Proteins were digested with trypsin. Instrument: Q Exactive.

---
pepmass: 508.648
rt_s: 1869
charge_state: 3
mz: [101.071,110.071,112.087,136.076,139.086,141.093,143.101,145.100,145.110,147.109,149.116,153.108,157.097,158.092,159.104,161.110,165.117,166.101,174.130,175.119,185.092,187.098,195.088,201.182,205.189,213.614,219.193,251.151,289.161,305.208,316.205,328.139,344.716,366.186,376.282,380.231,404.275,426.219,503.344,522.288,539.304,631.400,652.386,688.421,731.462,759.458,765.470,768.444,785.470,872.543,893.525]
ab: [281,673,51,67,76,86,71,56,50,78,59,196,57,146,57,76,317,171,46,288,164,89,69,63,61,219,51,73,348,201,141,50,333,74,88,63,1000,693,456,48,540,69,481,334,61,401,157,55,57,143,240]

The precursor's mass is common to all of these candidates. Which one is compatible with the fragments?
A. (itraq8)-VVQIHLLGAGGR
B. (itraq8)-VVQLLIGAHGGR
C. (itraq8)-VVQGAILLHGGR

C, peptide (itraq8)-VVQGAILLHGGR. The matched b and y ions number 6 for A, 8 for B and 14 for C.

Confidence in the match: very strong
Peak identities:
imm. Q	101.071
imm. H	110.071
imm. R-NH3	112.087
y1-NH3	158.092
y1	175.119
HG internal	195.088
y4 2+	213.614
LH internal	251.151
y3	289.161
whole tag	305.208
a1	376.282
b1	404.275
y4	426.219
b2	503.344
y5-NH3	522.288
y5	539.304
b3	631.400
y6	652.386
b4	688.421
b5	759.458
y7	765.470
b6	872.543
y9	893.525